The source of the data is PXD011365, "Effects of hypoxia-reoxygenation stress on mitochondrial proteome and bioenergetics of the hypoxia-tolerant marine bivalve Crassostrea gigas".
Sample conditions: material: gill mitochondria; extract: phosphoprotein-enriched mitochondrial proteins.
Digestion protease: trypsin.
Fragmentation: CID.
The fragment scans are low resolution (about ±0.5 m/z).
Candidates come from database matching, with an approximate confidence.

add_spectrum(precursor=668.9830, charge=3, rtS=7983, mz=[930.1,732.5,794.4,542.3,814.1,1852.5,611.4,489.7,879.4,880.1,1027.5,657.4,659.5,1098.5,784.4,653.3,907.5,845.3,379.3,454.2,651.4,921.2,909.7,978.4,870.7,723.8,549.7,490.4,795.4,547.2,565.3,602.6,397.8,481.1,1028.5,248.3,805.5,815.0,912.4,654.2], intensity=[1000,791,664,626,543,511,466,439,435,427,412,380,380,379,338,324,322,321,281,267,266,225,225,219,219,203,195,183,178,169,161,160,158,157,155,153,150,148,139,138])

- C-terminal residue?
  K (lysine).

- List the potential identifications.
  {"HQDALNDLADQLEYMTK": 0.99}

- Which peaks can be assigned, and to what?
  y2 at 248.3, y3 at 379.3, y4 at 542.3, y6 at 784.4, y7 at 912.4, y8 at 1027.5, y9 at 1098.5, y9²⁺ at 549.7, b5 at 565.3, b7 at 794.4, b7²⁺ at 397.8, b8 at 907.5, b8²⁺ at 454.2, b9 at 978.4, b9²⁺ at 489.7, b11²⁺ at 611.4, b13²⁺ at 732.5, b14²⁺ at 814.1, b15²⁺ at 879.4, b16²⁺ at 930.1, y5-H2O at 653.3, b16-H2O²⁺ at 921.2, a6 at 651.4, b9-H2O²⁺ or b9-NH3²⁺ at 481.1, b10²⁺ or b5-H2O at 547.2, b11-H2O²⁺ or b11-NH3²⁺ at 602.6, b13-NH3²⁺ or b13-H2O²⁺ at 723.8, y15²⁺ or b15-H2O²⁺ at 870.7, y5-H2O+i at 654.2, b7+i at 795.4, y8+i at 1028.5

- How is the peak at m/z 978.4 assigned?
  The m/z 978.4 peak is b9, meaning the first 9 residues (HQDALNDLA), charge 1+.

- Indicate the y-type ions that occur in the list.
  y2, y3, y4, y6, y7, y8 and y9.